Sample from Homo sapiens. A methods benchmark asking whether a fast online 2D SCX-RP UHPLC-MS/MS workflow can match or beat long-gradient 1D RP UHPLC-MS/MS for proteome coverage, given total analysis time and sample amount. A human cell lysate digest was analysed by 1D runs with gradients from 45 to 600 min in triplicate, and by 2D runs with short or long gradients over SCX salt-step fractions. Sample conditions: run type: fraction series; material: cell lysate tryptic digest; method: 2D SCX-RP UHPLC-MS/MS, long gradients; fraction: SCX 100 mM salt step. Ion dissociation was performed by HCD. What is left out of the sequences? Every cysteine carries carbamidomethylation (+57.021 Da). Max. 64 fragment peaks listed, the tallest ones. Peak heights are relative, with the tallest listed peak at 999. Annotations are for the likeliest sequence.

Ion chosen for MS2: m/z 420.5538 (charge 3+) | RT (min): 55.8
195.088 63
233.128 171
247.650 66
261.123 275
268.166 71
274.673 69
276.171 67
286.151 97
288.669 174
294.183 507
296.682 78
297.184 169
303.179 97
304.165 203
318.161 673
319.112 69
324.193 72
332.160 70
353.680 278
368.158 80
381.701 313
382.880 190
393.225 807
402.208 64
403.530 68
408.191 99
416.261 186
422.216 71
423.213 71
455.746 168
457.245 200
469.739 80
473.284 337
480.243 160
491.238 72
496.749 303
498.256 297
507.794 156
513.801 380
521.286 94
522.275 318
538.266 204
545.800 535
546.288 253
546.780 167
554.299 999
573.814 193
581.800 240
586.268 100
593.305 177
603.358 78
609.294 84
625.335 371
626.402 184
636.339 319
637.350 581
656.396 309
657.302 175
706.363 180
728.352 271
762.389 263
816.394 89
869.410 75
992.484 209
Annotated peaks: y2+ +FK = 294.183 | y3+ +Y = 457.245 | y4+ +P = 554.299 | y5+ +A = 625.335 | y6+ +H = 762.389 | y6++ = 381.701 | y8+ +TQ[Deamidated] = 992.484 | y8++ = 496.749 | y10++ +AV = 581.800 | b3+ +PAV = 268.166 | b5+ +TQ[Deamidated] = 498.256 | b6++ +H = 318.161 | b7++ +A = 353.680 | b8++ +P = 402.208 | y2-H2O+ = 276.171 | b5-H2O+ = 480.243 | int APY = 332.160 | int TQ[Deamidated]H = 368.158 | int PYF = 408.191
Rank 1: PAVTQ[Deamidated]HAPYFK (0.99)
PTMs: deamidation on Q5 | Elemental formula: C60H86N14O16 | Precursor mass error: +3.9 ppm | Bond coverage: 7 of 10 | Protein match: Thioredoxin-dependent peroxide reductase, mitochondrial (PRDX3, P30048) | Residues: 63-73 | Organism: Homo sapiens | Measured neutral mass: 1258.640 Da